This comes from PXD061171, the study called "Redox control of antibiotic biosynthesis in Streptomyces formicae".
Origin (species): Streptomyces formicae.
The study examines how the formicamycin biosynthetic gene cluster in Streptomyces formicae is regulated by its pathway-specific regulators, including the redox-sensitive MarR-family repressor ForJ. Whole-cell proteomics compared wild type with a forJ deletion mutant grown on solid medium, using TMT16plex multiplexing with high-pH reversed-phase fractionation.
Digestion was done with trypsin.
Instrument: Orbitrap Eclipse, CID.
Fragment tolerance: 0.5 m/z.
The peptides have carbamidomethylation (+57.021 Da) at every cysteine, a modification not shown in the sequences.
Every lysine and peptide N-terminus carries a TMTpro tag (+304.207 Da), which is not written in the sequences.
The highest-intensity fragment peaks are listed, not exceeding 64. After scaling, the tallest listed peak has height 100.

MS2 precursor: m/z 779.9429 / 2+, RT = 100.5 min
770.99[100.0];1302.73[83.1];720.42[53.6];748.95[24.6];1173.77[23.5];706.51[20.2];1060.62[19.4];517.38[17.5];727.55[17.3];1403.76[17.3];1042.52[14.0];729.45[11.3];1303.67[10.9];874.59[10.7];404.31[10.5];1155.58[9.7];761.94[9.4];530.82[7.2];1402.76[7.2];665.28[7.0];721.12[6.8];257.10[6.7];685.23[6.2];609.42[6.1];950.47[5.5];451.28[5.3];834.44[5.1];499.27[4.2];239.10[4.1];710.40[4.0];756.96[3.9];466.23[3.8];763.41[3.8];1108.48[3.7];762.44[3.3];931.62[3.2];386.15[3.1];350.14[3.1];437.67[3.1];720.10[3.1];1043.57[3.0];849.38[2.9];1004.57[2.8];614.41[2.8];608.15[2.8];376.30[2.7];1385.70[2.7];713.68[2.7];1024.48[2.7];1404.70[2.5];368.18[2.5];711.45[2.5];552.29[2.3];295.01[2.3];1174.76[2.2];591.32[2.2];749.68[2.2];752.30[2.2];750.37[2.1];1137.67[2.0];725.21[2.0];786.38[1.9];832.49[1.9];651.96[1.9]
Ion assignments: 239.10 (y2-H2O), 257.10 (y2), 368.18 (y3-H2O), 376.30 (a1), 386.15 (y3), 404.31 (b1), 517.38 (b2), 614.41 (b3), 685.23 (y6), 720.42 (b10++), 727.55 (b4), 770.99 (p-H2O++), 874.59 (b5), 931.62 (b6), 1024.48 (y9-H2O), 1042.52 (y9), 1043.57 (y9 iso1), 1060.62 (b7), 1137.67 (y10-H2O), 1155.58 (y10), 1173.77 (b8), 1174.76 (b8 iso1), 1302.73 (b9), 1303.67 (b9 iso1)
Assignment: VLPLFGELEHT
Assignment confidence: 0.99
Mods: only the fixed ones; Formula: C67[13C]7H116N14[15N]2O20; Calculated monoisotopic mass: 1557.8727 Da; Error: -1.0 ppm; Matched intensity: 66%; Observed mass: 1557.871 Da; Specificity: one end was not made by the enzyme; Order not shown by the fragments: none